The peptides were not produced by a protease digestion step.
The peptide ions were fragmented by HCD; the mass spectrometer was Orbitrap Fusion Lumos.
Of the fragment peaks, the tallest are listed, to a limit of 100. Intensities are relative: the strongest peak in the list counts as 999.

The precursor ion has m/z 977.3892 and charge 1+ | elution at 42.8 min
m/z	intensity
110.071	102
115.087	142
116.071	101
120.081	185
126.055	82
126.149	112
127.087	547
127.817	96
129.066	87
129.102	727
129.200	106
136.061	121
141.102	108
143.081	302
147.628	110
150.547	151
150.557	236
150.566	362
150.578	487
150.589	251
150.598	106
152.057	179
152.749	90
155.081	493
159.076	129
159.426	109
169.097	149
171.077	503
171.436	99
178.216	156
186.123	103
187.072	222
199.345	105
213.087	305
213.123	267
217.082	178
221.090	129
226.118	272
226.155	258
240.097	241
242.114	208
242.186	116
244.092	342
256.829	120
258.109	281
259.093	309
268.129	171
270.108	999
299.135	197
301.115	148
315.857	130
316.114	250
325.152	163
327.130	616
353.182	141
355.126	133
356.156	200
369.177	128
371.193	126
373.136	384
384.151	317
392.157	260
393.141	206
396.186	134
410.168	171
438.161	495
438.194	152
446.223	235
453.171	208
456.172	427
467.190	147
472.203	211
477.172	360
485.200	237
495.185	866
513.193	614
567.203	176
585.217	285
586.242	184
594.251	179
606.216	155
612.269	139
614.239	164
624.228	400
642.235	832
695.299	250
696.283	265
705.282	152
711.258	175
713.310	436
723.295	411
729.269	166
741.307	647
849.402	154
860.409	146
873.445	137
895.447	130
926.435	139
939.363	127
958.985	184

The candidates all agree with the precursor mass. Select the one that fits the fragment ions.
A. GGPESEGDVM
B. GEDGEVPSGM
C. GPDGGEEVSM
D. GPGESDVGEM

It is C, GPDGGEEVSM. Totals of matched b and y ions: 2 for A, 1 for B, 7 for C and 1 for D.

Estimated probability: 0.99
Ion assignments: {"a2": 127.087, "b2": 155.081, "a3": 242.114, "int(GGE)": 244.092, "b3": 270.108, "a4": 299.135, "int(GEE)": 316.114, "b4": 327.130, "a5": 356.156, "int(GGEE)": 373.136, "b5": 384.151, "int(PDGGE)": 456.172, "a6": 485.200, "b6-H2O": 495.185, "b6": 513.193, "int(PDGGEE)": 585.217, "a7": 614.239, "b7-H2O": 624.228, "b7": 642.235, "a8": 713.310, "b8-H2O": 723.295, "b8": 741.307}